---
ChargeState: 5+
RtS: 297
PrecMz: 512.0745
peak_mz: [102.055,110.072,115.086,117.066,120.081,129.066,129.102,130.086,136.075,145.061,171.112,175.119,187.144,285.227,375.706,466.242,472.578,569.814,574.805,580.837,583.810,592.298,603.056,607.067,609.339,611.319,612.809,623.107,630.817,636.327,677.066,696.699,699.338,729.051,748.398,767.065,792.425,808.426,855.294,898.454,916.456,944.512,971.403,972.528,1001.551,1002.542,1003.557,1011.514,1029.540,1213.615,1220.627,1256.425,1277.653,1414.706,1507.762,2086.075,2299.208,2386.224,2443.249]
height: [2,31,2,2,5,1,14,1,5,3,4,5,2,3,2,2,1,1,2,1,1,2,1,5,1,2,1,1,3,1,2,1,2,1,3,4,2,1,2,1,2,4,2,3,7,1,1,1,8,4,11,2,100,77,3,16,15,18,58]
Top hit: IGSGGVFRAPSIHGGSGGR[Methyl]GVSVSSTR
Est. probability: 35%
Ion assignments: 110.072 is imm H, 117.066 is internal GS-CO, 120.081 is imm F, 145.061 is internal GS, 171.112 is b_2, 175.119 is y_1, 630.817 is y_14-NH3++, 636.327 is y_6, 699.338 is y_15-NH3++, 729.051 is y_22+++, 767.065 is y_24+++, 792.425 is y_8, 944.512 is y_9-H2O, 1001.551 is y_10-H2O, 1002.542 is y_10-NH3, 1029.540 is b_11, 1213.615 is y_26-NH3++, 1220.627 is y_13, 1277.653 is y_14, 1414.706 is y_15, 2086.075 is y_21, 2299.208 is y_24, 2386.224 is y_25, 2443.249 is y_26

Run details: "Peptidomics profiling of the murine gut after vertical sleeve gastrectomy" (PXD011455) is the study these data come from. Organism of origin: Mus musculus. Experimental condition: extract: 80% acetonitrile supernatant, HLB solid phase extraction, reduced and alkylated peptides. Digestion of the proteins employed trypsin. Tandem mass spectra were obtained on Q Exactive.